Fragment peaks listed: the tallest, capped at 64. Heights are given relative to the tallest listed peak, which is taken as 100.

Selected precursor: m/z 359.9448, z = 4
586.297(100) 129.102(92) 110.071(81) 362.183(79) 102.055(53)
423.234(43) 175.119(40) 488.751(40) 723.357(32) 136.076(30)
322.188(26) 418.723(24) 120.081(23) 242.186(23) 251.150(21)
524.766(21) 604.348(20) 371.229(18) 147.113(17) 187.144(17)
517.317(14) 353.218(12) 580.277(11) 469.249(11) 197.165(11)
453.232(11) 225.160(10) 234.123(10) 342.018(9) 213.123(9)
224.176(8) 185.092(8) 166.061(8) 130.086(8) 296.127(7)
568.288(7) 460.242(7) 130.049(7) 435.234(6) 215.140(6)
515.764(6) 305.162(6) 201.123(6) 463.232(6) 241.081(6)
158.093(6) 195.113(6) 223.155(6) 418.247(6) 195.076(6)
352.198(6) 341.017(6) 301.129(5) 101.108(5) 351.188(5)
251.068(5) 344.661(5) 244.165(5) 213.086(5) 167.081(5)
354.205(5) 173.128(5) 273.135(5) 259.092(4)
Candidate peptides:
* KLEETLHYTFR, 0.99
Formula: C66H101N17O19; Calculated monoisotopic mass: 1435.7460 Da; Mass error: +2.9 ppm; Matched intensity: 67%; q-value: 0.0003; Order taken from the database: K1-L2
Assignments:
101.108,a1
102.055,imm(E)
110.071,imm(H)
120.081,imm(F)
136.076,imm(Y)
158.093,y1-17
175.119,y1
187.144,int. TL-28
215.140,int. TL
223.155,int. LH-28
224.176,b2-18
225.160,b2-17
241.081,int. EE-18
242.186,b2
251.150,int. LH
259.092,int. EE
273.135,int. HY-28
301.129,int. HY
305.162,y2-17
322.188,y2
352.198,int. TLH
353.218,b3-18
354.205,b3-17
362.183,y5^2
371.229,b3
418.723,y6^2
423.234,y3
460.242,y7-18^2
469.249,y7^2
524.766,y8-18^2
568.288,y4-18
586.297,y4
723.357,y5

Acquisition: Protein cleavage by trypsin. Instrument: Orbitrap Fusion, HCD.